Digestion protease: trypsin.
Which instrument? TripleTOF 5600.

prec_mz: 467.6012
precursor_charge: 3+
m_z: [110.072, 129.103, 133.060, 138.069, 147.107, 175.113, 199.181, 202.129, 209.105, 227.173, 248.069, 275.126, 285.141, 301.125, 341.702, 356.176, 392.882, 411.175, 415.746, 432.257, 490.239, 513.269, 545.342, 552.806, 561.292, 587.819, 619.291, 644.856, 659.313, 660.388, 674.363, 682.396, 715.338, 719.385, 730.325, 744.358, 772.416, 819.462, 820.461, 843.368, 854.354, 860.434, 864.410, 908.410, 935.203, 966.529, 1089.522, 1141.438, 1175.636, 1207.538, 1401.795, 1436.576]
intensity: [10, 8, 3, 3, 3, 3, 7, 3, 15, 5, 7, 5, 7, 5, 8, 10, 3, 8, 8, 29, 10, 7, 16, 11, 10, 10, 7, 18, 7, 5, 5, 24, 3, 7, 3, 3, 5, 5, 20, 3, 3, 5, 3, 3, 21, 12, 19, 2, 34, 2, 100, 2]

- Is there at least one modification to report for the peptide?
  No, none to report.

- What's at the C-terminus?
  Arginine (R).

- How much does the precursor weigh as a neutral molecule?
  Neutral mass: 1399.782 Da; formula: (m/z − 1.00728) × 3.

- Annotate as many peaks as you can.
  Imm-H 110.072
a2+ 199.181
b2+ 227.173
y6++ 341.702
y4+ 432.257
y5+ 545.342
y10++ 587.819
y6+ 682.396
b6+ 719.385
y7+ 819.462
y8+ 966.529

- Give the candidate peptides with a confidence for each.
  ILAHFHHIGSIR, 99%

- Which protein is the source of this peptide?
  LY6/PLAUR domain containing 4 (LYPD4, A0A4X1W3F4), residues 227 to 238; the same sequence is also encoded elsewhere (other genes: 1).

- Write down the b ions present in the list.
  b2 and b6.

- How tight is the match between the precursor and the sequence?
  Computed m/z 467.6018, giving -1.4 ppm error.

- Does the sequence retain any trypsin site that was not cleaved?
  No missed cleavages.